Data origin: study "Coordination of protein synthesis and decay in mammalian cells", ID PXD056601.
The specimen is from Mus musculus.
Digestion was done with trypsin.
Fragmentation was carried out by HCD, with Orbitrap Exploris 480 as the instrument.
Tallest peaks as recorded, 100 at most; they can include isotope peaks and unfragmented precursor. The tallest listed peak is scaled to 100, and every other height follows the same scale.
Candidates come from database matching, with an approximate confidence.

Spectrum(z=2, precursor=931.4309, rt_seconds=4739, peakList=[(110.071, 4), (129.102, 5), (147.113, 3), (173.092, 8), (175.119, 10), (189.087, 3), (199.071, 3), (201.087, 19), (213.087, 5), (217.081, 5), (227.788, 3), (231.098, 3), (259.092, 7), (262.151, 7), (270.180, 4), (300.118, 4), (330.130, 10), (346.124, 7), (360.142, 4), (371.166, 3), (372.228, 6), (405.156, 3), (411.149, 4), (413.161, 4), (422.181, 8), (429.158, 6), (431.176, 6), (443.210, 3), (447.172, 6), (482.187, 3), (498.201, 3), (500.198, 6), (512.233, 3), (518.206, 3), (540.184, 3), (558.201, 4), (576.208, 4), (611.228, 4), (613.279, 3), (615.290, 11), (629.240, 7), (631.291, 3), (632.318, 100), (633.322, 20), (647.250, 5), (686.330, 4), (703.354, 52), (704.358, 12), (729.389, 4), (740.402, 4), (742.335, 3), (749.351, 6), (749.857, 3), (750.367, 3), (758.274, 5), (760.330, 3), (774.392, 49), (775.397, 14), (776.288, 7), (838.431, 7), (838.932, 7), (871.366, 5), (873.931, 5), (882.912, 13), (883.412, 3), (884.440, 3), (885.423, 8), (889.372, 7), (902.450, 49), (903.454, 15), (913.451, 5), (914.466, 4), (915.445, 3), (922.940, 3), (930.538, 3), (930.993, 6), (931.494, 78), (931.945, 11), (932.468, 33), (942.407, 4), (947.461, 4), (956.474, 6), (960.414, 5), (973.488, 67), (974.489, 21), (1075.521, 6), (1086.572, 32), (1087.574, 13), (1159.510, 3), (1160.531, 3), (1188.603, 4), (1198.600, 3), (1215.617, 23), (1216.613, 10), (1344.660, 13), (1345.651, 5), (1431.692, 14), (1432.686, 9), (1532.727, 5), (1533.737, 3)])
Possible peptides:
1) AEETSEELAQAAPLC[Carbamidomethyl]SR	firm, 99%
PTMs: carbamidomethylation on C15
Molecular formula: C75H124N22O31S
Mass error: -2.7 ppm
Bonds covered: 14 of 16
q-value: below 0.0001
Taxon: Mus musculus
Residues whose order the peaks leave open: A1-E2, P13-L14
What each peak is:
* 173.092 = a2
* 175.119 = y1
* 189.087 = TS internal
* 199.071 = SE-H2O internal
* 201.087 = b2
* 213.087 = ET-H2O internal
* 217.081 = SE internal
* 231.098 = ET internal
* 259.092 = EE internal
* 262.151 = y2
* 330.130 = b3
* 346.124 = SEE internal
* 360.142 = EET internal
* 405.156 = y3-NH3
* 422.181 = y3
* 431.176 = b4
* 443.210 = EELA internal
* 447.172 = EETS internal
* 500.198 = b5-H2O
* 518.206 = b5
* 615.290 = y5-NH3
* 629.240 = b6-H2O
* 632.318 = y5
* 633.322 = y5 isotope
* 647.250 = b6
* 686.330 = y6-NH3
* 703.354 = y6
* 704.358 = y6 isotope
* 774.392 = y7
* 775.397 = y7 isotope
* 776.288 = b7
* 871.366 = b8-H2O
* 884.440 = y8-H2O
* 885.423 = y8-NH3
* 889.372 = b8
* 902.450 = y8
* 903.454 = y8 isotope
* 942.407 = b9-H2O
* 960.414 = b9
* 973.488 = y9
* 974.489 = y9 isotope
* 1086.572 = y10
* 1087.574 = y10 isotope
* 1159.510 = b11
* 1215.617 = y11
* 1216.613 = y11 isotope
* 1344.660 = y12
* 1431.692 = y13
* 1432.686 = y13 isotope
* 1532.727 = y14
* 1533.737 = y14 isotope